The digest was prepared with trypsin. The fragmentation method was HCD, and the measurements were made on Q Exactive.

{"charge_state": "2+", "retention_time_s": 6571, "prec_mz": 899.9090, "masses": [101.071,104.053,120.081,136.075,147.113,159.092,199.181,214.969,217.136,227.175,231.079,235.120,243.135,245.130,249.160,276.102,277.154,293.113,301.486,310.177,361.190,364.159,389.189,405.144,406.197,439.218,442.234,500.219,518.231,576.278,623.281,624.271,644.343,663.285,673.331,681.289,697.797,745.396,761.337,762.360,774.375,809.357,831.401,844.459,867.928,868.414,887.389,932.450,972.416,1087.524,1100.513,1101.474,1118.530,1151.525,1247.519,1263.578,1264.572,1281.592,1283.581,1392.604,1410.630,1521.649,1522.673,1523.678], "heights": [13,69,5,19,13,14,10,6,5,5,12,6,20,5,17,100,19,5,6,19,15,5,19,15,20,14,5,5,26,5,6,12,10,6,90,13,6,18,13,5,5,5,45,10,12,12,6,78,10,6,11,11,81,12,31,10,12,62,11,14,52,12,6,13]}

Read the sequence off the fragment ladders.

The precursor at m/z 899.9090, charge 2+, has a neutral mass of 1797.803 Da.

y series, read from the C-terminus, starting from water plus a proton (19.018):
y1 147.113: +128.095 = K
y2 310.177: +163.064 = Y
y3 439.218: +129.041 = E
y4 576.278: +137.060 = H
y5 673.331: +97.053 = P
y6 774.375: +101.044 = T
y7 831.401: +57.026 = G
y8 932.450: +101.049 = T
y9 1118.530: +186.080 = W
y10 1281.592: +163.062 = Y
y11 1410.630: +129.038 = E
How far from the last y ion to MH+? 388.18 = a gap, left open

b ions in order from the N-terminus, measured from a proton (1.007):
b? 276.102: +275.095 = maybe M(+15.99) + Q; order not shown
b? 389.189: +113.087 = L/I
b? 518.231: +129.042 = E
b? 681.289: +163.058 = Y

Combined: [275.095]LEYWTGTPHEYK. These steps give only the mass of each gap. Read L as L or I.

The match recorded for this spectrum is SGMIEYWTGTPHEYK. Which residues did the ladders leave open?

The gap of 275.095 is SGM, calculated 275.094.
Peptide mass: 1797.803 Da (calculated).

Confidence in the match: firm
Fragment ions: [(104.053, "Imm-M"), (136.075, "Imm-Y"), (147.113, "y1"), (159.092, "Imm-W"), (217.136, "int. MI-CO"), (235.120, "int. PH"), (243.135, "int. IE"), (245.130, "int. MI"), (276.102, "b3"), (293.113, "int. EY"), (310.177, "y2"), (361.190, "a4"), (364.159, "int. PHE"), (389.189, "b4"), (406.197, "int. IEY"), (439.218, "y3"), (500.219, "b5-H2O"), (518.231, "b5"), (576.278, "y4"), (663.285, "b6-H2O"), (673.331, "y5"), (681.289, "b6"), (762.360, "y12++"), (774.375, "y6"), (831.401, "y7"), (932.450, "y8"), (1100.513, "y9-H2O"), (1118.530, "y9"), (1263.578, "y10-H2O"), (1264.572, "y10-NH3"), (1281.592, "y10"), (1410.630, "y11")]